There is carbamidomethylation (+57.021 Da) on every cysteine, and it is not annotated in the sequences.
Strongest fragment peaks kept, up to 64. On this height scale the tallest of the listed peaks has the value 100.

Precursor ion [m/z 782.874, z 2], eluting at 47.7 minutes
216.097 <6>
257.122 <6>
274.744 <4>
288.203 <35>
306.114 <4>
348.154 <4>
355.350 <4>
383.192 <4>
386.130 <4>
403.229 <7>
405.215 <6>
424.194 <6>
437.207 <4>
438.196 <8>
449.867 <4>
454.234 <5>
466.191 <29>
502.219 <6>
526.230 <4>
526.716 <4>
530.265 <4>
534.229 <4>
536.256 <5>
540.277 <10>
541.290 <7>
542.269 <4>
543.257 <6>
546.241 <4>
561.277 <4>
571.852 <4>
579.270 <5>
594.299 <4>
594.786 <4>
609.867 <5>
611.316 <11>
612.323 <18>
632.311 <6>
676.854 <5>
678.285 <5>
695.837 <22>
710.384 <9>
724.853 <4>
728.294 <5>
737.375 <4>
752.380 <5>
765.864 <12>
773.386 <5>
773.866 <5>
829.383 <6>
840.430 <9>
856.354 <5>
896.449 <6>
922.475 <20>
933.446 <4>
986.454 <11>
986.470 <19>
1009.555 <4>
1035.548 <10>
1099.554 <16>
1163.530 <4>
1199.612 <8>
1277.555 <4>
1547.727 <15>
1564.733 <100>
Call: SSQYLM(ox)EVAHDLR - 99%
Modifications: oxidation on M6
Formula: C66H105N19O23S
Explained intensity: 52%
Bond coverage: 7 of 12
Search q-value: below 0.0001
Protein: Leucine--tRNA ligase, cytoplasmic (LARS1, A0A3S5ZPT9)
Location: 898-910
Order not fixed by the main ion series: Q3-Y4, M6-E7, A9-H10, L12-R13
Annotated peaks: 1564.733 (parent); 288.203 (y2); 466.191 (b4); 695.837 (y11++); 922.475 (y8-CH4SO); 986.470 (y8); 1099.554 (y9); 611.316 (y5); 1035.548 (y9-CH4SO); 710.384 (y6); 438.196 (a4); 403.229 (y3); 773.866 (parent-H2O++); 579.270 (b5); 1277.555 (b11); 594.299 (y5-NH3)

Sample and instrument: Organism(s): Bos taurus. Sample details: strain: Holstein (donor dams); material: pooled embryos; setting: developed in vivo; time: 8-12 cell stage. Digest: trypsin. The spectra were recorded on timsTOF Pro.